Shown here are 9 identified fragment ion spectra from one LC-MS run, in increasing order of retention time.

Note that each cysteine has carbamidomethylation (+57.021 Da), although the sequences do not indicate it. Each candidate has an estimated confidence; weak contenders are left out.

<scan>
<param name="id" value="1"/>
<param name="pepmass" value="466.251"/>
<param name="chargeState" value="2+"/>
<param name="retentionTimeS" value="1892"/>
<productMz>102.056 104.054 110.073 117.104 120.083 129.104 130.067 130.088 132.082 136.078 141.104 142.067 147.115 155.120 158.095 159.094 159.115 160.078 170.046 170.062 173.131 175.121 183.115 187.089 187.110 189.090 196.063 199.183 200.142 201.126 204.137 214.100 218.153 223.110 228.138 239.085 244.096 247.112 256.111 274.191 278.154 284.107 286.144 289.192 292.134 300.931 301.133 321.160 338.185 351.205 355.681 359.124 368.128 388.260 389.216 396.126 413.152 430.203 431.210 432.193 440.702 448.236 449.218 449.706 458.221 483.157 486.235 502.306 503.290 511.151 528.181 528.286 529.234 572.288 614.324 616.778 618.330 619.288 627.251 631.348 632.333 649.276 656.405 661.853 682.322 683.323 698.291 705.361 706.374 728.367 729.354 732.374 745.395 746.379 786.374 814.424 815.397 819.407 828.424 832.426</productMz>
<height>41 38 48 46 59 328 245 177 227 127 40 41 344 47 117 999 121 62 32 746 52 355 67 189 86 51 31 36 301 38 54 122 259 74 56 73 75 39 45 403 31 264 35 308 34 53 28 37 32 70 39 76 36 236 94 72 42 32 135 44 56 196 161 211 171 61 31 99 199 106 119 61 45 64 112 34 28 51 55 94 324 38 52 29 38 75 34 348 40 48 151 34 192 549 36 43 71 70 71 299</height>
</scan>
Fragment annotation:
* 175.121 = y(1)
* 274.191 = y(2)
* 389.216 = y(3)
* 502.306 = y(4)
* 631.348 = y(5)
* 745.395 = y(6)
* 832.426 = y(7)
* 187.110 = b(2)
* 430.203 = b(4)
* 158.095 = y(1)-NH3
* 614.324 = y(5)-NH3
* 728.367 = y(6)-NH3
* 814.424 = y(7)-H2O
* 815.397 = y(7)-NH3
* 159.115 = a(2)
* 102.056 = imm. E
Possible sequences:
* VSNEIDVR	firm
Chemical formula: C38H66N12O15
Likely also present: WNEDVAAK/2 at m/z 466.73, with y(1) 147.115, y(2) 218.153, y(3) 289.192, b(2) 301.133, y(4) 388.260, y(5) 503.290, y(6) 632.333, y(7) 746.379

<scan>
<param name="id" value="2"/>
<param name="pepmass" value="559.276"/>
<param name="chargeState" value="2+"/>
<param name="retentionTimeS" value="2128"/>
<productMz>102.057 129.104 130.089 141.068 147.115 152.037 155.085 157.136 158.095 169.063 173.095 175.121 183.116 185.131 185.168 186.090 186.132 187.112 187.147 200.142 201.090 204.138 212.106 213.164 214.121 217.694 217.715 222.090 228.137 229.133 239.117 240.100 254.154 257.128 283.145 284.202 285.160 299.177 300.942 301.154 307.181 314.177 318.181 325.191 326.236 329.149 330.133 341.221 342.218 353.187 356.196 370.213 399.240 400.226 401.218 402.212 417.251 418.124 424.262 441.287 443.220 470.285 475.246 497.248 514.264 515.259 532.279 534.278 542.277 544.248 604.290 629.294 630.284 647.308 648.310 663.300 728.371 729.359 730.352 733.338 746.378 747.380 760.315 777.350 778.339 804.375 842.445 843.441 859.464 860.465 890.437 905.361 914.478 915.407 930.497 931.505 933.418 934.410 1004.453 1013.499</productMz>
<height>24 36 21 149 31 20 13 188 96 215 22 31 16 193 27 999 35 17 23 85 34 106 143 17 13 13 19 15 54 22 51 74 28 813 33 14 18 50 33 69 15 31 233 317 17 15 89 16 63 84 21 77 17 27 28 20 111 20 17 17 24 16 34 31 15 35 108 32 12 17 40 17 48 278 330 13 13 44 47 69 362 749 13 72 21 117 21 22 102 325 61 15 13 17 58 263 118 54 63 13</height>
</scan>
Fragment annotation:
* 175.121 = y(1)
* 475.246 = y(3)
* 604.290 = y(4)
* 733.338 = y(5)
* 804.375 = y(6)
* 933.418 = y(7)
* 1004.453 = y(8)
* 185.131 = b(2)
* 314.177 = b(3)
* 514.264 = b(5)
* 158.095 = y(1)-NH3
* 915.407 = y(7)-H2O
* 157.136 = a(2)
* 102.057 = imm. E
Possible sequences:
* LAEAEENWR	good
Chemical formula: C48H72N14O17
Likely also present: ANALVDDVNGK/2 at m/z 558.30, with y(1) 147.115, b(2) 186.090, y(2) 204.138, b(3) 257.128, y(3) 318.181, b(4) 370.213, y(4) 417.251, y(5) 532.279, y(6) 647.308, y(7) 746.378, y(8) 859.464, y(9) 930.497

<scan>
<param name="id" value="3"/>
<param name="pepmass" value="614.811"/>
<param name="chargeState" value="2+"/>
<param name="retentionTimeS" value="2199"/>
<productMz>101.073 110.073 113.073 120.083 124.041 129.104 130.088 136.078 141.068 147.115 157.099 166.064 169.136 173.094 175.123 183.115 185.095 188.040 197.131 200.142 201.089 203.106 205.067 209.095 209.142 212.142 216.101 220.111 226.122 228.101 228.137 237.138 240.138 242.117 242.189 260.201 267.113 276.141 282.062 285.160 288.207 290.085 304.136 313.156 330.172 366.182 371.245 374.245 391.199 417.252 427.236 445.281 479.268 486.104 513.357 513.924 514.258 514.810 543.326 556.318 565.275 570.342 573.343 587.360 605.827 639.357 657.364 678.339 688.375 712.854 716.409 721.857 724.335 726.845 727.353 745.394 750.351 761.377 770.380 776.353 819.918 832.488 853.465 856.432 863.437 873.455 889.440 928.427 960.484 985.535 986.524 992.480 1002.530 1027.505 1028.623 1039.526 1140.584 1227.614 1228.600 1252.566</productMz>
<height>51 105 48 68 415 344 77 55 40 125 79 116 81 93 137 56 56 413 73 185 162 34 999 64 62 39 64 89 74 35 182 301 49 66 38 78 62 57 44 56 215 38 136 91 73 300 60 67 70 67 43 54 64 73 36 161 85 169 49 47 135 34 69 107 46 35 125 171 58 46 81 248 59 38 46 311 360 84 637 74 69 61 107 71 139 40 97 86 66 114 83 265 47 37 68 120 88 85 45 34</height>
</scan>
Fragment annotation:
* 175.123 = y(1)
* 391.199 = y(3)
* 750.351 = y(6)
* 863.437 = y(7)
* 992.480 = y(8)
* 565.275 = y(9)++
* 237.138 = b(2)
* 366.182 = b(3)
* 479.268 = b(4)
* 209.142 = a(2)
* 110.073 = imm. H
* 120.083 = imm. F
Possible sequences:
* VHEIPFDSER	firm
Chemical formula: C54H81N15O18
Likely also present: GM[Oxidation]VPSGASTGEHEAVELR/3 at m/z 614.97, with b(2) 205.067, y(2) 288.207, b(3) 304.136, y(3) 417.252, y(5) 587.360, y(7) 853.465, y(9) 1039.526, y(10) 1140.584, y(11) 1227.614

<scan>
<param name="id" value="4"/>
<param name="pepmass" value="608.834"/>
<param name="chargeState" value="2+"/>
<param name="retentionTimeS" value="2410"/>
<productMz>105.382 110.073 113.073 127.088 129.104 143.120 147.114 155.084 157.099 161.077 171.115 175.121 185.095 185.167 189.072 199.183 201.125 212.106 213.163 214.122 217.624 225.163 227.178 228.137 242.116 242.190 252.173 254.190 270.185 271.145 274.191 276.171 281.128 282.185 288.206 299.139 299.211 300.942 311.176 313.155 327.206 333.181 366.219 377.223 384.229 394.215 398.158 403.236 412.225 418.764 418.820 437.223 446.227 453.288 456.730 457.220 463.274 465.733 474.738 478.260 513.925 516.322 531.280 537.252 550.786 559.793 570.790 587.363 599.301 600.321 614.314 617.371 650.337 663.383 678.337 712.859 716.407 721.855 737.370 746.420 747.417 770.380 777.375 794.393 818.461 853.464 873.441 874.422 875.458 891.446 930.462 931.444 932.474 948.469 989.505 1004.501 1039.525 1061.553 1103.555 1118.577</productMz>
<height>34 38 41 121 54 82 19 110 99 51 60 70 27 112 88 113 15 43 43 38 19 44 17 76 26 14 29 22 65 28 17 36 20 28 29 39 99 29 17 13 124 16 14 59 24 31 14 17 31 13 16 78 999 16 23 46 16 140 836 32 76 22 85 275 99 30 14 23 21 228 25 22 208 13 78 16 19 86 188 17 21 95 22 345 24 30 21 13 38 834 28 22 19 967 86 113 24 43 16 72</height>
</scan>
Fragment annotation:
* 175.121 = y(1)
* 274.191 = y(2)
* 403.236 = y(3)
* 516.322 = y(4)
* 617.371 = y(5)
* 746.420 = y(6)
* 875.458 = y(7)
* 1004.501 = y(8)
* 213.163 = b(2)
* 185.167 = a(2)
* 600.321 = p-NH3++
Possible sequences:
* IVEEETLEVR	good
Chemical formula: C52H89N13O20
Likely also present: VGIGPGSICTTR/2 at m/z 609.33, with b(2) 157.099, b(3) 270.185, y(2) 276.171, b(4) 327.206, y(4) 537.252, y(5) 650.337, y(6) 737.370, y(7) 794.393, y(8) 891.446, y(9) 948.469, y(10) 1061.553, y(11) 1118.577

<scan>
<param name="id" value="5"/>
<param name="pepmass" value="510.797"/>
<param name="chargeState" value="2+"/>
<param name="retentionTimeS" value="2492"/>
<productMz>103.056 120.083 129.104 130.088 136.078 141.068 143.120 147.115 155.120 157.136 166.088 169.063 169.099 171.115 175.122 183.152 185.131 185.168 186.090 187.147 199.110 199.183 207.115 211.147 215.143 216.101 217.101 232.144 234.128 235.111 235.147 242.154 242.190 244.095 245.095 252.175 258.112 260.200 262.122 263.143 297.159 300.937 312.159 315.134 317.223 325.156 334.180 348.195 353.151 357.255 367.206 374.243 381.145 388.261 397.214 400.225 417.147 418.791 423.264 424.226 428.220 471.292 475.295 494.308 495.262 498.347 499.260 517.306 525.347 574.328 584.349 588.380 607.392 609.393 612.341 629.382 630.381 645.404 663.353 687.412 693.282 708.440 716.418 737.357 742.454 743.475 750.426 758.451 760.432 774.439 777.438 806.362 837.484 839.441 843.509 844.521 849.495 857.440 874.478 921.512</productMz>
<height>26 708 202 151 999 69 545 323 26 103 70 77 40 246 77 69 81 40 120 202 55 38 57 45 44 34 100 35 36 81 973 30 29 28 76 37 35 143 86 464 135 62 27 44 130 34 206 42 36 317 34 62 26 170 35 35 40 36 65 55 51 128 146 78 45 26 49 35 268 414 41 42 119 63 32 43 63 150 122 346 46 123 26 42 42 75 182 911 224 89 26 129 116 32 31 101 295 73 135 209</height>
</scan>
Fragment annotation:
* 147.115 = y(1)
* 260.200 = y(2)
* 317.223 = y(3)
* 388.261 = y(4)
* 517.306 = y(5)
* 574.328 = y(6)
* 687.412 = y(7)
* 758.451 = y(8)
* 921.512 = y(9)
* 263.143 = b(2)
* 334.180 = b(3)
* 874.478 = b(9)
* 129.104 = y(1)-H2O
* 130.088 = y(1)-NH3
* 242.190 = y(2)-H2O
* 235.147 = a(2)
* 143.120 = int IG-CO
* 157.136 = int AI-CO
* 171.115 = int IG
* 185.131 = int AI
* 207.115 = int YA-CO
* 235.111 = int YA
* 242.154 = int AIG
* 258.112 = int GEA
* 348.195 = int YAI
* 136.078 = imm. Y
Possible sequences:
* VYAIGEAGLK	firm
Chemical formula: C47H77N11O14
Likely also present: ANETLAYLK/2 at m/z 511.79, with b(2) 186.090, b(3) 315.134, y(3) 423.264, y(5) 607.392, y(6) 708.440, y(7) 837.484

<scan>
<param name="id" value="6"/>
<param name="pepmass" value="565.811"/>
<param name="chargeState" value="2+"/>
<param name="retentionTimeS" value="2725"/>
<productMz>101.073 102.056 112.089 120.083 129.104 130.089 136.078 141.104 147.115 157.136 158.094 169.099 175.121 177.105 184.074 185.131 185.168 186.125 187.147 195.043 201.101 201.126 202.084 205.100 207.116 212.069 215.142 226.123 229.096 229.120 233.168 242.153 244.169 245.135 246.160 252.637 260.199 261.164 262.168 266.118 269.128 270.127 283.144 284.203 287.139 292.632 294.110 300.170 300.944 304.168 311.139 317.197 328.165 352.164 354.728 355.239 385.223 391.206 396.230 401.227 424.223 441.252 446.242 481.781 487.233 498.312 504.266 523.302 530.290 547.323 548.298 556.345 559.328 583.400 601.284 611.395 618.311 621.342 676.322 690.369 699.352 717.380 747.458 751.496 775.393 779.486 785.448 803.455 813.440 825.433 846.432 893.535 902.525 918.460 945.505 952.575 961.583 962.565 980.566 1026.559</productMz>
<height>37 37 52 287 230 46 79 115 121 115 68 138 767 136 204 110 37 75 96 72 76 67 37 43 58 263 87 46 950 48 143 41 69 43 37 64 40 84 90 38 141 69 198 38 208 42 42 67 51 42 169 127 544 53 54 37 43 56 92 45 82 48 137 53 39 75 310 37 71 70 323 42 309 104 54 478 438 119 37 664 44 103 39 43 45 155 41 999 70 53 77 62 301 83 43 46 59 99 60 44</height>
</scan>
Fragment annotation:
* 175.121 = y(1)
* 246.160 = y(2)
* 317.197 = y(3)
* 446.242 = y(4)
* 559.328 = y(5)
* 690.369 = y(6)
* 803.455 = y(7)
* 902.525 = y(8)
* 229.096 = b(2)
* 328.165 = b(3)
* 441.252 = b(4)
* 158.094 = y(1)-NH3
* 785.448 = y(7)-H2O
* 212.069 = b(2)-NH3
* 311.139 = b(3)-NH3
* 424.223 = b(4)-NH3
* 201.101 = a(2)
* 300.170 = a(3)
* 245.135 = int LM
* 102.056 = imm. E
* 112.089 = imm. R-NH3
Possible sequences:
* NNVLMLEAAR	firm
Chemical formula: C47H83N15O15S

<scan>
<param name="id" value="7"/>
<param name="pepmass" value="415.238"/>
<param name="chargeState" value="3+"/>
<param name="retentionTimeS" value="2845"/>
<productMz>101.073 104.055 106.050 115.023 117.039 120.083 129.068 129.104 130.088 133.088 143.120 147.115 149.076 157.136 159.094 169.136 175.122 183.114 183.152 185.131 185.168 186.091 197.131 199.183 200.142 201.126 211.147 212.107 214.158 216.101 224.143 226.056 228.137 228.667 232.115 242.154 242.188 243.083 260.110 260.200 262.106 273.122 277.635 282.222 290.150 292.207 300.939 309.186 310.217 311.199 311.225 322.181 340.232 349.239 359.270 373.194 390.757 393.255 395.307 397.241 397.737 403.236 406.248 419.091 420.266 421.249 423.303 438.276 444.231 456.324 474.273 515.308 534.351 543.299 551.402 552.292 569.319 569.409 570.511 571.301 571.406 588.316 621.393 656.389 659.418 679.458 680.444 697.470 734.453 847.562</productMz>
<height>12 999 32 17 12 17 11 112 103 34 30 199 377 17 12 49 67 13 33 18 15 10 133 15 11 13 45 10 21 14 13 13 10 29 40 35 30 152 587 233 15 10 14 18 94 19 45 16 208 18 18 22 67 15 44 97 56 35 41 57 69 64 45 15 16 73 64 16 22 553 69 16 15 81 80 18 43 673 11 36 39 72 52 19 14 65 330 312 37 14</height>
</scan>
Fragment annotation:
* 175.122 = y(1)
* 290.150 = y(2)
* 403.236 = y(3)
* 474.273 = y(4)
* 588.316 = y(5)
* 444.231 = b(3)
* 543.299 = b(4)
* 656.389 = b(5)
* 273.122 = y(2)-NH3
* 515.308 = a(4)
* 159.094 = imm. W
Possible sequences:
* KWEVLNAIDR	good
Chemical formula: C56H90N16O16
Likely also present: MQLPVIK/2 at m/z 414.76, with y(1) 147.115, b(2) 260.110, y(2) 260.200, y(3) 359.270, b(3) 373.194, y(4) 456.324, b(5) 569.319, y(5) 569.409, y(6) 697.470

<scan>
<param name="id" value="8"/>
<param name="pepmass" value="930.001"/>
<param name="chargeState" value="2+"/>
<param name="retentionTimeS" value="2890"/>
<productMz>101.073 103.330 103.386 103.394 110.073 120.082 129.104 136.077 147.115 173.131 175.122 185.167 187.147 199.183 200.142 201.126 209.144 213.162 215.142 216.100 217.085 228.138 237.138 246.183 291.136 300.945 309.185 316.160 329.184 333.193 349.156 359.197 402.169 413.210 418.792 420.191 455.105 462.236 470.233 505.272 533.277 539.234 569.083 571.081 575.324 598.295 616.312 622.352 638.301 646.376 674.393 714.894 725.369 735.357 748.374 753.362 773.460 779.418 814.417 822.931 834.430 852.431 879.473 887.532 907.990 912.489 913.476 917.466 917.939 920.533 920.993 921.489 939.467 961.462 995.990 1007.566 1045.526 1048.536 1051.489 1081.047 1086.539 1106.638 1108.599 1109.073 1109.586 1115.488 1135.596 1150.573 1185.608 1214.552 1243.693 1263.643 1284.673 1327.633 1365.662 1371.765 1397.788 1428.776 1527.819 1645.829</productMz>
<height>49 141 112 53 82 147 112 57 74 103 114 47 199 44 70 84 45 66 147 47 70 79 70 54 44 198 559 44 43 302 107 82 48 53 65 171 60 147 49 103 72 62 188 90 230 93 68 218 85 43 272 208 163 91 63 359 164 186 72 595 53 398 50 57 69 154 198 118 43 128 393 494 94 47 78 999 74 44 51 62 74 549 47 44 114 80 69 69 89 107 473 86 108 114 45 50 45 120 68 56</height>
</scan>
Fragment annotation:
* 175.122 = y(1)
* 333.193 = y(3)
* 462.236 = y(4)
* 575.324 = y(5)
* 674.393 = y(6)
* 773.460 = y(7)
* 920.533 = y(8)
* 1007.566 = y(9)
* 1106.638 = y(10)
* 1243.693 = y(11)
* 622.352 = y(11)++
* 1371.765 = y(12)
* 1428.776 = y(13)
* 714.894 = y(13)++
* 779.418 = y(14)++
* 822.931 = y(15)++
* 879.473 = y(16)++
* 215.142 = b(2)
* 753.362 = b(7)
* 852.431 = b(8)
* 939.467 = b(9)
* 470.233 = b(9)++
* 1086.539 = b(10)
* 1185.608 = b(11)
* 1284.673 = b(12)
* 814.417 = y(15)-NH3++
* 413.210 = b(4)-H2O
* 598.295 = b(6)-H2O
* 735.357 = b(7)-H2O
* 834.430 = b(16)-NH3++
* 187.147 = a(2)
* 725.369 = a(7)
* 920.993 = p-H2O++
* 921.489 = p-NH3++
* 173.131 = int LS-CO
* 185.167 = int VL-CO
* 201.126 = int LS
* 209.144 = int HV-CO
* 213.162 = int VL
* 217.085 = int SE
* 237.138 = int HV
* 402.169 = int SEGQ
* 101.073 = imm. Q
* 110.073 = imm. H
* 120.082 = imm. F
Possible sequences:
* TLSEGQHVSFVVLEGTR	firm
Chemical formula: C81H131N23O27

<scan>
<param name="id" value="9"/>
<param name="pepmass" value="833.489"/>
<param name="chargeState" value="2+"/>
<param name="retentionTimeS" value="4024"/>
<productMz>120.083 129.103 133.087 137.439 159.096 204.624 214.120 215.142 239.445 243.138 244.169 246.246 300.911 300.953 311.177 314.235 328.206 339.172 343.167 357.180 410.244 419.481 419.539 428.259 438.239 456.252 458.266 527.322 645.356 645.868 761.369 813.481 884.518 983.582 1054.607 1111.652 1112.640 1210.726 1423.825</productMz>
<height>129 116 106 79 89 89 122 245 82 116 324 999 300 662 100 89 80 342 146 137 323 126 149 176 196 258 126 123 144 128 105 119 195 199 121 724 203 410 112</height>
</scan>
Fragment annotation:
* 244.169 = y(2)
* 458.266 = y(4)
* 813.481 = y(7)
* 884.518 = y(8)
* 983.582 = y(9)
* 1054.607 = y(10)
* 1111.652 = y(11)
* 1210.726 = y(12)
* 1423.825 = y(15)
* 243.138 = b(2)
* 357.180 = b(4)
* 456.252 = b(5)
* 129.103 = y(1)-H2O
* 339.172 = b(4)-H2O
* 438.239 = b(5)-H2O
* 215.142 = a(2)
* 214.120 = int GGV
Possible sequences:
* EIGGVVGAVAELIDVPK	firm
Chemical formula: C75H128N18O24

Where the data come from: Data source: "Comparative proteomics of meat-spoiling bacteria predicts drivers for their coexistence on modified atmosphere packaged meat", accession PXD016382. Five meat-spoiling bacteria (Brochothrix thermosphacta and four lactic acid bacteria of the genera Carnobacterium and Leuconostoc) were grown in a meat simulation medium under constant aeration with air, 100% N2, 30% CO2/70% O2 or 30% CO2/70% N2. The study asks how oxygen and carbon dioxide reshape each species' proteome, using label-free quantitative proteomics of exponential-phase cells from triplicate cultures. The sample: material: bacterial cells; medium: meat simulation medium; time: exponential growth phase. The peptides result from digestion with trypsin. The instrument was Q Exactive HF-X, and the fragmentation method was HCD.